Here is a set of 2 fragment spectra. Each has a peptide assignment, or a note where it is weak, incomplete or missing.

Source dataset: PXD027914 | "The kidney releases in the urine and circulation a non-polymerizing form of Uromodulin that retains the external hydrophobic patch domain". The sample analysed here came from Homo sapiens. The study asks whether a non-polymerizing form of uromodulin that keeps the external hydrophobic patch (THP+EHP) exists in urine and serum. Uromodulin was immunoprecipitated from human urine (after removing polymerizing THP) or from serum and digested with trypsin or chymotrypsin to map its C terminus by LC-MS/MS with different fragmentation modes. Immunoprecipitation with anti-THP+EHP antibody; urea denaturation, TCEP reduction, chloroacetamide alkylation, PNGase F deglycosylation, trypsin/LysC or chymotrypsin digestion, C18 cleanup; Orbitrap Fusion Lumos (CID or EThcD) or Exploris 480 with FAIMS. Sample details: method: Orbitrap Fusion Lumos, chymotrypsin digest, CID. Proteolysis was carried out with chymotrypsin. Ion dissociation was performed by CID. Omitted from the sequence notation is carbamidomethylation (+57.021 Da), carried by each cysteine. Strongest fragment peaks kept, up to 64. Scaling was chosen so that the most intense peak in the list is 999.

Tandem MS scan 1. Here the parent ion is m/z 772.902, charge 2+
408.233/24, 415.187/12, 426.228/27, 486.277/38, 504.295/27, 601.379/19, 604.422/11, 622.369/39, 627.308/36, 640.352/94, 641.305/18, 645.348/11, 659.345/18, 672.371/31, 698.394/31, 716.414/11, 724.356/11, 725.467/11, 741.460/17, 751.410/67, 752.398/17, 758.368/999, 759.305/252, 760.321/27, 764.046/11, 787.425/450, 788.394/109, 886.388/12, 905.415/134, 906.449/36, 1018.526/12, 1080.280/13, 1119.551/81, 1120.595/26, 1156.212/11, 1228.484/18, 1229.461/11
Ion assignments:
| m/z | ion |
|---|---|
| 758.368 | y7 |
| 905.415 | y8 +F |
| 1018.526 | y9 +L |
| 1119.551 | y10 +T |
| 426.228 | b5 |
| 640.352 | b7 +TL |
| 787.425 | b8 +F |
| 408.233 | b5-H2O |
| 622.369 | b7-H2O |
| 645.348 | int. PSVTLF |
Candidates, best first:
- AAPSVTLFPPSSEEL: more likely than not, 80%
- other: less likely, 20%

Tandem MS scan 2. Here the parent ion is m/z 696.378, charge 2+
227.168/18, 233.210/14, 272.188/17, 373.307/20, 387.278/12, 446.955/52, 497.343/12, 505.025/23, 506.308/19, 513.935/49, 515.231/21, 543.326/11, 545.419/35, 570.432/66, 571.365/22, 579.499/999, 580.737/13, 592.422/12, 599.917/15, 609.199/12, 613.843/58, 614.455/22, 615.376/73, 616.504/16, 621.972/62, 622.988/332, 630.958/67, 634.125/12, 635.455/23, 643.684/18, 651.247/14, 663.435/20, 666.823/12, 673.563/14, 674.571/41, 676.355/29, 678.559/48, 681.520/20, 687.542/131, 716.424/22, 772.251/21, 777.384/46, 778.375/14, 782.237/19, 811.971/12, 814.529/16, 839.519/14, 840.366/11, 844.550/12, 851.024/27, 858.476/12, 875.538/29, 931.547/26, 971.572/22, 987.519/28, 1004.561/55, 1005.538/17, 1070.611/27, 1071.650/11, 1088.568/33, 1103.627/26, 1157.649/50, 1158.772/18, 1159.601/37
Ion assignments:
| m/z | ion |
|---|---|
| 615.376 | y6 |
| 716.424 | y7 +T |
| 931.547 | y9 +SK |
| 1157.649 | y11 +PE |
| 777.384 | b7 |
| 987.519 | b9 +PL |
| 1088.568 | b10 +T |
| 1159.601 | b11 +A |
| 778.375 | b7 iso1 |
Candidates, best first:
- AYPESKTPLTATL: highly likely, 90%
Molecular formula: C63H102N14O21; Cleavages seen: 7 of 12; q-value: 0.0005